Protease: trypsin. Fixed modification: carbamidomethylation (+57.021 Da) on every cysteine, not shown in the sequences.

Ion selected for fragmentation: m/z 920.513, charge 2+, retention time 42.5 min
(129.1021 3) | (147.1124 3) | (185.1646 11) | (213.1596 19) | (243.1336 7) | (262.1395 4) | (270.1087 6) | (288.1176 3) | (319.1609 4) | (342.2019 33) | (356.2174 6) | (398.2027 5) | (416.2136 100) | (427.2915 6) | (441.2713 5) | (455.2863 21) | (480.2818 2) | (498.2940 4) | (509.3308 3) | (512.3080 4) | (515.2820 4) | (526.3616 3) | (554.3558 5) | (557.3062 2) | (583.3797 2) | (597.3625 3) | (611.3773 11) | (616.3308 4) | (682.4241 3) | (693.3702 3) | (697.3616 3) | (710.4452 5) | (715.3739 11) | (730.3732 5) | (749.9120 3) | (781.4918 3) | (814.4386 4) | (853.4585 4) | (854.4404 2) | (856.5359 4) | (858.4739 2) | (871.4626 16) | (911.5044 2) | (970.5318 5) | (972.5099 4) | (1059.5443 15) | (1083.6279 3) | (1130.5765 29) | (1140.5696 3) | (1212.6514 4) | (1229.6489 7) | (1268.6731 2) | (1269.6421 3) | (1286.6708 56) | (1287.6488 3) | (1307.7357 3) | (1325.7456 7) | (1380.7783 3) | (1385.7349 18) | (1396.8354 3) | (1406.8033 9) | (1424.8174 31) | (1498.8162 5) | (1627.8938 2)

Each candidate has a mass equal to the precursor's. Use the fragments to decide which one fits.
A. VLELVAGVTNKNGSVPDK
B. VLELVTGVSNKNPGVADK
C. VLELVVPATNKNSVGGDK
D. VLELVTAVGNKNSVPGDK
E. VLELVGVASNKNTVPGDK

Choice E (VLELVGVASNKNTVPGDK). The b and y ion matches total 16 for A, 13 for B, 14 for C, 18 for D and 26 for E.

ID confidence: confident
Annotation:
147.1124 → y1
262.1395 → y2
319.1609 → y3
416.2136 → y4
515.2820 → y5
616.3308 → y6
730.3732 → y7
858.4739 → y8
972.5099 → y9
1059.5443 → y10
1130.5765 → y11
1229.6489 → y12
1286.6708 → y13
1385.7349 → y14
693.3702 → y14^2
1498.8162 → y15
749.9120 → y15^2
814.4386 → y16^2
213.1596 → b2
342.2019 → b3
455.2863 → b4
554.3558 → b5
611.3773 → b6
710.4452 → b7
1325.7456 → b13
1424.8174 → b14
129.1021 → y1-H2O
398.2027 → y4-H2O
1269.6421 → y13-NH3
1307.7357 → b13-H2O
1406.8033 → b14-H2O
185.1646 → a2
427.2915 → a4
526.3616 → a5
583.3797 → a6
911.5044 → prec-H2O^2
243.1336 → internal LE
270.1087 → internal PGD
356.2174 → internal LEL